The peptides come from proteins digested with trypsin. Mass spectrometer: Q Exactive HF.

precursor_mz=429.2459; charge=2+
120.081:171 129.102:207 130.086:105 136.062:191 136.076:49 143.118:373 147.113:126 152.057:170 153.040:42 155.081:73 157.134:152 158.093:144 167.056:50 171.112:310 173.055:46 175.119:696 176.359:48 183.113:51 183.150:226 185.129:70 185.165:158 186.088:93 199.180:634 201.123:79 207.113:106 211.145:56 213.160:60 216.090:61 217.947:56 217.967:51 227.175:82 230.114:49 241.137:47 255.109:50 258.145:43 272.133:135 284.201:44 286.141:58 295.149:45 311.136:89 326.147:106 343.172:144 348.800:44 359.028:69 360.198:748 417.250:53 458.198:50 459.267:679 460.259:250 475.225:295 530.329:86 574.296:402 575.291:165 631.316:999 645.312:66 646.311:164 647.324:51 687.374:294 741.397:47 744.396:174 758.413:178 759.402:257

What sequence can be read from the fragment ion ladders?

Precursor m/z 429.2459 at 2+ works out to 856.477 Da neutral mass.

y ladder from the C-terminus, baseline water + proton = 19.018:
y1 175.119: +156.101 = R
y3 360.198: +185.079 = a gap (could be A + N, or G + Q, in either order)
y4 475.225: +115.027 = D
y5 574.296: +99.071 = V
y6 687.374: +113.078 = L/I
y7 758.413: +71.039 = A
Delta (MH+ - last y): 99.07 = V

Together the steps give VALVD[185.079 Da]R, with each open stretch written as its mass. Leu and Ile weigh the same, so both are written L.

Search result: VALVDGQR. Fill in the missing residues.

185.079 = GQ (calculated 185.080)
The peptide's calculated mass is 856.477 Da.

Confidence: 0.99
Peaks accounted for: y3 = 360.198 | y1 = 175.119 | y5 = 574.296 | a2 = 143.118 | b2 = 171.112 | y4 = 475.225 | y6 = 687.374 | y7 = 758.413 | y3-NH3 = 343.172 | y1-NH3 = 158.093 | y4-NH3 = 458.198 | y7-NH3 = 741.397